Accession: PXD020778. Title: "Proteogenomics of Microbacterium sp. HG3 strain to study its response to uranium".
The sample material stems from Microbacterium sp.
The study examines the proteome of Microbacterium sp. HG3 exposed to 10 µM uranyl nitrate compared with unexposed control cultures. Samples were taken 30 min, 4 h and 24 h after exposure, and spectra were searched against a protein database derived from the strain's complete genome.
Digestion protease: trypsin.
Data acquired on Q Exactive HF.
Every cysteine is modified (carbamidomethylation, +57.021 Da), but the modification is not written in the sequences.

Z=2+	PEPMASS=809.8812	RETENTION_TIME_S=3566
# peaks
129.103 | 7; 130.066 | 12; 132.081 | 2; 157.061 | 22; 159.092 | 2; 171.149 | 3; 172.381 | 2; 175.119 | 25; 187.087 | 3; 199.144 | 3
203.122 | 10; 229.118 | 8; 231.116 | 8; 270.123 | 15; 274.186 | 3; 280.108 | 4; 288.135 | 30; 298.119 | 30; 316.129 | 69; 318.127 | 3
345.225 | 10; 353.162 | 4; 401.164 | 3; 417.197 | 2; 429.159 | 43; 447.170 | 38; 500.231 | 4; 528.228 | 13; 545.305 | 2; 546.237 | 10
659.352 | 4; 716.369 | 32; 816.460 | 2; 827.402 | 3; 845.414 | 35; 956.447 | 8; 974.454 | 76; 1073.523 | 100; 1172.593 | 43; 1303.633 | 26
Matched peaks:
- y1, 175.119
- y2, 274.186
- y3, 345.225
- y5, 545.305
- y6, 659.352
- y7, 716.369
- y8, 845.414
- y9, 974.454
- y10, 1073.523
- y11, 1172.593
- y12, 1303.633
- b2, 316.129
- b3, 447.170
- b4, 546.237
- y8-H2O, 827.402
- y9-H2O, 956.447
- b2-H2O, 298.119
- b3-H2O, 429.159
- b4-H2O, 528.228
- a2, 288.135
- int(VV-CO), 171.149
- int(VV), 199.144
- int(MV-CO), 203.122
- int(VE), 229.118
- int(MV), 231.116
- int(WM), 318.127
- int(WMV), 417.197
- W immonium, 159.092
Candidates: {"EWMVVEEGNAEAVR": "near certain, 99%"}
Modifications: none
Molecular formula: C69H107N19O24S
Precursor mass error: +1.3 ppm
Explained intensity: 89%
Backbone bonds with an ion: 11 of 13
Observed mass: 1617.748 Da